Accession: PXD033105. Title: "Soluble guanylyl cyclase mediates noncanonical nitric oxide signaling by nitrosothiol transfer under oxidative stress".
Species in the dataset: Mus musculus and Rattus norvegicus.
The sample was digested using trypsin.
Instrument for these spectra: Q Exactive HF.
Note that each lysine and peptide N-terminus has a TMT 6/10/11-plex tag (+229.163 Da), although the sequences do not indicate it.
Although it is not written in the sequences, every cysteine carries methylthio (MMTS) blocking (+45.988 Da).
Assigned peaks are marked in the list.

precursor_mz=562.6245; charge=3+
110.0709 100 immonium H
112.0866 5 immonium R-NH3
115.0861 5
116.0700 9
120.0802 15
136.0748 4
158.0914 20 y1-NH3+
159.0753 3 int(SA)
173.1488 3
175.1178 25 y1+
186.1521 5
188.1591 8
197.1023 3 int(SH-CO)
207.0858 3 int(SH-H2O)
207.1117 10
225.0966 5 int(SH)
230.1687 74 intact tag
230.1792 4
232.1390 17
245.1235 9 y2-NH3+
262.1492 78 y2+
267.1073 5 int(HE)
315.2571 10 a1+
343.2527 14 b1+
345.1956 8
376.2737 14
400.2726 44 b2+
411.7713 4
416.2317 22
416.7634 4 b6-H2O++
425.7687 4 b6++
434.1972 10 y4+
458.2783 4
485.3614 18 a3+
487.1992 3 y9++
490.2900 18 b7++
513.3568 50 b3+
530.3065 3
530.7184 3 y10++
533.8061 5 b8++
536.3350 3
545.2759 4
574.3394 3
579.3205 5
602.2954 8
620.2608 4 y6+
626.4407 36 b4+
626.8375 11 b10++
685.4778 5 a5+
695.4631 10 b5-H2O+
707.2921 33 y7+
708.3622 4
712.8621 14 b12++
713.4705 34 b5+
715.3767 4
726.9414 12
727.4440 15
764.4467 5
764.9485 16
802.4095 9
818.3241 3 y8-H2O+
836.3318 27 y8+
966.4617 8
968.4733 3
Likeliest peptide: LGLLSHESADGDSR
Confidence: 99%
Elemental formula: C67[13C]4H117N20[15N]O26; Monoisotopic mass: 1684.8583 Da; Error: -3.9 ppm; Share of listed intensity explained: 75%; Backbone bonds with an ion: 11 of 13; Taxon: Rattus norvegicus; Stretches of unproven order: A9-D10, G11-D12
Likely also present: ADEGISFR, charge 2, m/z 562.30; its peaks: b2+ at 416.2317, b3+ at 545.2759, y5+ at 579.3205, b4+ at 602.2954, y6+ at 708.3622, b5+ at 715.3767, b6+ at 802.4095